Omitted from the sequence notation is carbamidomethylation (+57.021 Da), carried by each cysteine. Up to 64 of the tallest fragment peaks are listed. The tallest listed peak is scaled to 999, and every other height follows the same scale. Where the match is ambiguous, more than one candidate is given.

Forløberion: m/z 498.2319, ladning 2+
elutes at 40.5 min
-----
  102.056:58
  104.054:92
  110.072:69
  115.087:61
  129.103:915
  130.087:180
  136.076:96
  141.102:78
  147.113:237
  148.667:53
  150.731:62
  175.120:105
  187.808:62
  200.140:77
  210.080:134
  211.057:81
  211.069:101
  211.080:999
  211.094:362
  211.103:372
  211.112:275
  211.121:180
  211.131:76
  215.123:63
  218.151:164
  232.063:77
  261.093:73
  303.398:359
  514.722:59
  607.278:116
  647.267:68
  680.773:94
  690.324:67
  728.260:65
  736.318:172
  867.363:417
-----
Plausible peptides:
1. KMEEEMAK 0.99
PTMs: none | Chemical formula: C40H70N10O15S2 | Precursor error: +2.9 ppm | Backbone bonds with an ion: 6 of 7 | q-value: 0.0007 | Measured neutral mass: 994.449 Da | Residues whose order the peaks leave open: none
Annotation: 147.113 -> y1, 218.151 -> y2, 607.278 -> y5, 736.318 -> y6, 867.363 -> y7, 647.267 -> b5, 129.103 -> y1-H2O, 130.087 -> y1-NH3, 200.140 -> y2-H2O, 102.056 -> imm E, 104.054 -> imm M

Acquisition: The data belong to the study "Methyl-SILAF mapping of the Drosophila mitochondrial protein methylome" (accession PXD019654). Sampled organism(s): Drosophila melanogaster. Proteolysis: trypsin. Tandem mass spectra were obtained by HCD.